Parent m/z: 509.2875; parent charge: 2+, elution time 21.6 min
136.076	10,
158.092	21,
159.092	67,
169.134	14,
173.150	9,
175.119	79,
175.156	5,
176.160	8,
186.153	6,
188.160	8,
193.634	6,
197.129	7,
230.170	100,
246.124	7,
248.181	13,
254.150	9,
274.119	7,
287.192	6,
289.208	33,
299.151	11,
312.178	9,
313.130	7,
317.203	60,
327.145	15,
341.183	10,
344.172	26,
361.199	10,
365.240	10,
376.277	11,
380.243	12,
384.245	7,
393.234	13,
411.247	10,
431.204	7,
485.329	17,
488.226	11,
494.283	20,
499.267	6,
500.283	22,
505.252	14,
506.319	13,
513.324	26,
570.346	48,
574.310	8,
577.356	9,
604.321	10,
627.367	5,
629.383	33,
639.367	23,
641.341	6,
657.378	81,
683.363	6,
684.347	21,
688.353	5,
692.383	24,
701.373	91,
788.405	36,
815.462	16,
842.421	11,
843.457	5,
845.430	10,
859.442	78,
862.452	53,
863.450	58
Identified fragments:
- 175.12: y1 +R
- 361.20: y2 +W
- 505.25: y4 +GS
- 604.32: y5 +V
- 701.37: y6 +P
- 317.20: b1 +[TMT6plex]-S
- 513.32: b3 +PV
- 570.35: b4 +G
- 657.38: b5 +S
- 843.46: b6 +W
- 158.09: y1-NH3
- 344.17: y2-NH3
- 431.20: y3-NH3
- 488.23: y4-NH3
- 683.36: y6-H2O
- 684.35: y6-NH3
- 639.37: b5-H2O
- 289.21: a1
- 485.33: a3
- 629.38: a5
- 815.46: a6
- 500.28: precursor-H2O++
- 169.13: internal-PV-CO
- 197.13: internal-PV
- 246.12: internal-SW-CO
- 254.15: internal-PVG
- 274.12: internal-SW
- 341.18: internal-PVGS
- 159.09: Imm-W
- 230.17: cleaved tag
Call: [TMT6plex]-SPVGSWR - 99%
Mods: a TMT 6/10/11-plex tag on the N-terminus | Chemical formula: C43[13C]4H73N12[15N]O12 | Calculated mass: 1016.5606 Da | Precursor error: -0.2 ppm | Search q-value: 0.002 | Species: Rattus norvegicus | Measured neutral mass: 1016.560 Da | Residues the ladder does not order: none

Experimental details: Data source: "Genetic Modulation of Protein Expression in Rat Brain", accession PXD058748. Origin (species): Rattus norvegicus. Sample details: material: whole brain. Proteins were cut into peptides with trypsin. The peptide ions were fragmented by HCD; the mass spectrometer was Orbitrap Fusion.